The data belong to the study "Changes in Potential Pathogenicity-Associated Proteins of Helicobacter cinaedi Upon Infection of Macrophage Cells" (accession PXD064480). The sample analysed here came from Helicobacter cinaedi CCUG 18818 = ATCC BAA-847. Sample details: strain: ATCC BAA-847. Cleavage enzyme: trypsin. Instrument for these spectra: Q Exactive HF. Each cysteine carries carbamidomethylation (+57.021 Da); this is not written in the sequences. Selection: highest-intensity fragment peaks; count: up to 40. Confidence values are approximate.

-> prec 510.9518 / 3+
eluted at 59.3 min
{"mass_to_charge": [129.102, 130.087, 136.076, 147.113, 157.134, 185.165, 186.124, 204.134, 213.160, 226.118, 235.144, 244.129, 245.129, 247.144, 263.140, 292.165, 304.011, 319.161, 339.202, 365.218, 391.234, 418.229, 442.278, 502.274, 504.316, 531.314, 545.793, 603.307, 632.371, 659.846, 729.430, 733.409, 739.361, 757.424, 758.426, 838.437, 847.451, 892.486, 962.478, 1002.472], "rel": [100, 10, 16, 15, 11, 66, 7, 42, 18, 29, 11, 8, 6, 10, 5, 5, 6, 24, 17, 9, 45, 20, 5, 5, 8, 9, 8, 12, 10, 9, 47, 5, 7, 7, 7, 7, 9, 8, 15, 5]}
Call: IVIDKDNTTIVDGK
Est. probability: 99%
Modifications: none | Calculated mass: 1529.8301 Da | Precursor error: +2.3 ppm | Matched intensity: 57% | Protein: Chaperonin GroEL (groEL, A0AAI8QI73) | Protein positions: 322-335 | Neutral mass: 1529.834 Da
Assigned peaks: y1 147.11, y2 204.13, y3 319.16, y4 418.23, y5 531.31, y7 733.41, y8 847.45, y9 962.48, y10^2+ 545.79, y11^2+ 603.31, y12^2+ 659.85, b2 213.16, y1-18 129.10, y1-17 130.09, y2-18 186.12, a2 185.17, DK internal 244.13